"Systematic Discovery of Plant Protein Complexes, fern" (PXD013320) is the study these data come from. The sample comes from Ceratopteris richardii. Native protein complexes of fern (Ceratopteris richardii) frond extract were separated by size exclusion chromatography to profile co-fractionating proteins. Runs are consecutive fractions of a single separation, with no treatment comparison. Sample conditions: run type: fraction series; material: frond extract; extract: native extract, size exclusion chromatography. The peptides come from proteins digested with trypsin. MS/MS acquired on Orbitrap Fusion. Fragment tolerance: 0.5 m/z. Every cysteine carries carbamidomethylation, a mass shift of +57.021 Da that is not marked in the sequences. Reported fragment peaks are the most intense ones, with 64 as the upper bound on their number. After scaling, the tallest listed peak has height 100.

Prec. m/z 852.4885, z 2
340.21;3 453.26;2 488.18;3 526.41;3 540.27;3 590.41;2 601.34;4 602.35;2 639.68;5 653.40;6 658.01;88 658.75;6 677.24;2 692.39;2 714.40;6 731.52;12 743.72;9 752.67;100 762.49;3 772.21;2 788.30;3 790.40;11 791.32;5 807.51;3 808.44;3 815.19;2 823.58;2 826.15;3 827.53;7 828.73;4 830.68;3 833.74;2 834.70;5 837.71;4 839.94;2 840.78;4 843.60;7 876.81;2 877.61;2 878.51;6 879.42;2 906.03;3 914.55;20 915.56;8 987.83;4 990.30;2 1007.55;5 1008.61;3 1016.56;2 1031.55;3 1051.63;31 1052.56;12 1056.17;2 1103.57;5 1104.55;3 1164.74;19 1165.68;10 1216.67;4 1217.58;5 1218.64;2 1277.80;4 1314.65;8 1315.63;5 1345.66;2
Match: AEPELLHSLILEAIR (0.99)
PTMs: none
Formula: C77H130N20O23
Theoretical neutral mass: 1702.9618 Da
Precursor mass error: +0.4 ppm
Explained intensity: 54%
Bonds covered: 10 of 14
Stretches of unproven order: A1-E2, P3-E4, A13-R15
Peak labels:
* 752.67 = y13^2
* 1051.63 = y9
* 914.55 = y8
* 1164.74 = y10
* 1052.56 = y9 M+1
* 790.40 = b7
* 1165.68 = y10 M+1
* 743.72 = y13-H2O^2
* 915.56 = y8 M+1
* 827.53 = y7
* 714.40 = y6
* 653.40 = b6
* 791.32 = b7 M+1
* 1103.57 = b10
* 601.34 = y5
* 1216.67 = b11
* 1277.80 = y11
* 828.73 = y7 M+1
* 488.18 = y4
* 540.27 = b5
* 1104.55 = b10 M+1
* 1345.66 = b12